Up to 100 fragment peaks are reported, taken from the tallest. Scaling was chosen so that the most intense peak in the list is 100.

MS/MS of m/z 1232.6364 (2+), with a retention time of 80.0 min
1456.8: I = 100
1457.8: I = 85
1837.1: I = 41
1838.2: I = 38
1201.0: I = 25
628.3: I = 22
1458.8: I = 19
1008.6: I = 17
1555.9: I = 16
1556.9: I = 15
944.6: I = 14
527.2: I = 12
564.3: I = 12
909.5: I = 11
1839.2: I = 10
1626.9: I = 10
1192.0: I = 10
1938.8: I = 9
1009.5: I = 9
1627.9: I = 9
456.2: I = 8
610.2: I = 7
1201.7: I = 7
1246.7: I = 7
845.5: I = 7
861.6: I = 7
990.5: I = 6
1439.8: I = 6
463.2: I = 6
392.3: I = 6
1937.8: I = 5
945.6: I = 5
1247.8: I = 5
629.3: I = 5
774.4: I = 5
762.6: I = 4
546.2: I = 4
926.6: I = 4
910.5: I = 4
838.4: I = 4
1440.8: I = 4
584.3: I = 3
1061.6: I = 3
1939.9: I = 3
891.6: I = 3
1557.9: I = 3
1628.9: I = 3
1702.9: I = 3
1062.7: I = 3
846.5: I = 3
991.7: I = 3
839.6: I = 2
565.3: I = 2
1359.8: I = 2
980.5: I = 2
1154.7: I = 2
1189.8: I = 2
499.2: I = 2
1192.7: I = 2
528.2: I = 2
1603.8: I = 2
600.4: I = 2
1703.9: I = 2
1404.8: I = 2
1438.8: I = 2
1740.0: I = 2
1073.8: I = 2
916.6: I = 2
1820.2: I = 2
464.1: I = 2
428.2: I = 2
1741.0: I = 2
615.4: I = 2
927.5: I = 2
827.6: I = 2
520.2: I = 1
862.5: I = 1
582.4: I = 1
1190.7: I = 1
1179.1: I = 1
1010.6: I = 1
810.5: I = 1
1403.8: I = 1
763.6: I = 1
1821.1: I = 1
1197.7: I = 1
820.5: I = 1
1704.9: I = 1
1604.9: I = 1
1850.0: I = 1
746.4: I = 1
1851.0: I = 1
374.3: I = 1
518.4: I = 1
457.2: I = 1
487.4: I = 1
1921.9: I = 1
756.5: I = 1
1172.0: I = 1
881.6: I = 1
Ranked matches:
1. [Acetyl]-M[Oxidation]EHATPLAVPLGQAEVFQALQR [0.99]
Formula: C109H174N30O33S | Theoretical neutral mass: 2463.2580 Da | Error: +0.1 ppm | Intensity explained: 68% | Order not fixed by the main ion series: M1-H3, P6-L7, A14-E15, Q18-R22
Assigned peaks:
mz,ion
615.4,y5
762.6,y6 +F
861.6,y7 +V
1061.6,y9 +AE
1189.8,y10 +Q
1246.7,y11 +G
1359.8,y12 +L
1456.8,y13 +P
1555.9,y14 +V
1626.9,y15 +A
1837.1,y17 +PL
456.2,b3 +[Acetyl]-M[Oxidation]EH
527.2,b4 +A
628.3,b5 +T
838.4,b7 +PL
909.5,b8 +A
1008.6,b9 +V
1403.8,b13
1603.8,b15 +AE
1702.9,b16 +V
1850.0,b17 +F
1439.8,y13-NH3
610.2,b5-H2O
499.2,a4
980.5,a9
457.2,b3 M+1
528.2,b4 M+1
629.3,b5 M+1
763.6,y6 M+1
839.6,b7 M+1
862.5,y7 M+1
910.5,b8 M+1
1009.5,b9 M+1
1062.7,y9 M+1
1190.7,y10 M+1
1247.8,y11 M+1
1440.8,y13-NH3 M+1
1457.8,y13 M+1
1556.9,y14 M+1
1604.9,b15 M+1
1627.9,y15 M+1
1703.9,b16 M+1
1838.2,y17 M+1
1851.0,b17 M+1

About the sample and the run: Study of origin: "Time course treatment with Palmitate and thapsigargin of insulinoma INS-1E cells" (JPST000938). Sample origin: Rattus rattus. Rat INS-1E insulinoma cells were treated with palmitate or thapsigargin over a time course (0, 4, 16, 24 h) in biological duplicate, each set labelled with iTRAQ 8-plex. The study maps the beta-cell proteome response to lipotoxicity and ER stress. The sample: material: INS-1E insulinoma cells; strain: INS-1E. Proteins were proteolysed with trypsin. Mass spectrometer: LTQ Orbitrap Velos. Fragmentation method: CID. Expect fragment mass errors of up to 0.5 m/z.